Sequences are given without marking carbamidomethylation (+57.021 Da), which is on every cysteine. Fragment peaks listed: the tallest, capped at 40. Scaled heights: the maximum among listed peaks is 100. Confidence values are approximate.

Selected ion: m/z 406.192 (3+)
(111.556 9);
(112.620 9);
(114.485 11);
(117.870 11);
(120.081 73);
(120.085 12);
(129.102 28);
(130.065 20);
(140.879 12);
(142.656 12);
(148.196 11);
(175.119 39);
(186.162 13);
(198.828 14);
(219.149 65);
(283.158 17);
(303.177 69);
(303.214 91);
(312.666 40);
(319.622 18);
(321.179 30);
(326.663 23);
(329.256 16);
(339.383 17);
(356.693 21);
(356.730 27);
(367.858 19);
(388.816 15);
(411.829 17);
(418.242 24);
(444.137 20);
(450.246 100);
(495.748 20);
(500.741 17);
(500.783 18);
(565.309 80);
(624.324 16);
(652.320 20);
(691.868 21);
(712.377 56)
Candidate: KRES(ph)WFQR (confidence 99%)
Modifications: phosphorylation on S4; Molecular formula: C51H78N17O16P; Share of listed intensity explained: 26%; Cleavages seen: 3 of 7; Observed mass: 1215.554 Da
Peak identities: 450.25 y3, 120.08 F immonium, 303.18 y2, 175.12 y1, 495.75 y7-H3PO4++

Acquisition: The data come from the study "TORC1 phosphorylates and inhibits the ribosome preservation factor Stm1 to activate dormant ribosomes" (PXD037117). Organisms in this study: Saccharomyces cerevisiae and Homo sapiens. Recorded for this sample: extract: phosphopeptides (Fe(III)-IMAC enrichment). The mass spectrometer was Orbitrap Fusion Lumos.